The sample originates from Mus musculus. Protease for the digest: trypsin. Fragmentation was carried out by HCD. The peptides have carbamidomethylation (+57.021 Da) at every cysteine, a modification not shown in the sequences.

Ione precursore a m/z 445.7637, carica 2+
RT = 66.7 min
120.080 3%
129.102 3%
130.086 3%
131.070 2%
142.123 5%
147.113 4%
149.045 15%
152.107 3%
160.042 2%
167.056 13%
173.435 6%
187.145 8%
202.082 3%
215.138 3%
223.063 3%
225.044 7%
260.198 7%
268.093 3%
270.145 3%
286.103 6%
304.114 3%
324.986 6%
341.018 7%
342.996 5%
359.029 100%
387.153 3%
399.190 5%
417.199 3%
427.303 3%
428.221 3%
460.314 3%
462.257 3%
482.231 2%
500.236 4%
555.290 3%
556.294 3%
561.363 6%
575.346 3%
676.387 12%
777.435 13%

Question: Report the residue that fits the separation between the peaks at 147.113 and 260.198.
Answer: They sit 113.085 apart, and that matches leucine or isoleucine (L/I) (residue mass 113.084).

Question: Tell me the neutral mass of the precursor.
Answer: Neutral mass: 889.513 Da; formula: (m/z − 1.00728) × 2.

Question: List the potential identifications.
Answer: LTDTSLLK, probability 99%

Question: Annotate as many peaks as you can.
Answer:
147.113 → y1 +K
260.198 → y2 +L
460.314 → y4 +SL
561.363 → y5 +T
676.387 → y6 +D
777.435 → y7 +T
215.138 → b2 +LT
129.102 → y1-H2O
130.086 → y1-NH3
500.236 → b5-H2O
187.145 → a2
286.103 → int(DTS-H2O)
304.114 → int(DTS)
417.199 → int(DTSL)

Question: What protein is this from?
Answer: Spermatogenesis-associated protein 1 (Spata1, Q9D5R4), residues 264 to 271.

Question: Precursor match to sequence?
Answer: Calculated m/z 445.7633 implies an error of +0.9 ppm.

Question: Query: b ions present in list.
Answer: b2.

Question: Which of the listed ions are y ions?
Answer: y1, y2, y4, y5, y6 and y7.